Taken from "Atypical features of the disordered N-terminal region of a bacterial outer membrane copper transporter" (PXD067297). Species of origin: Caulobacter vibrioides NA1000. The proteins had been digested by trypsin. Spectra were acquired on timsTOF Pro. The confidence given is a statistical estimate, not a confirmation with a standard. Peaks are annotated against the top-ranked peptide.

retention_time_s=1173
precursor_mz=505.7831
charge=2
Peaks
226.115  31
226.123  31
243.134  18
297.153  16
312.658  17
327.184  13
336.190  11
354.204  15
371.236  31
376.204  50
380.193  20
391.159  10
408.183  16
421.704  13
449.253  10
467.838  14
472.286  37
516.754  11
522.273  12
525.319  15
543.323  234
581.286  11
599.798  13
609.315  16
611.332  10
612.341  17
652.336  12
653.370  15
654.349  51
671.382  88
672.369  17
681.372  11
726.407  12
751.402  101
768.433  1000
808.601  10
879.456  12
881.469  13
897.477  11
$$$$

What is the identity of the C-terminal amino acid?
Residue: arginine (R).

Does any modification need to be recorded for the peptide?
Negative.

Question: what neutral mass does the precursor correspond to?
M = (m/z − 1.00728) × 2 = 1009.552 Da.

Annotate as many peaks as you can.
243.134 → b2
297.153 → internal PQA
371.236 → y3
376.204 → y7-17^2+
472.286 → y4
543.323 → y5
653.370 → y6-18
654.349 → y6-17
671.382 → y6
751.402 → y7-17
768.433 → y7
897.477 → y8

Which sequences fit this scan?
1. LEPQATPVR [high]

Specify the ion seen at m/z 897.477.
m/z 897.477 = y8; the last 8 residues (EPQATPVR), charge 1+.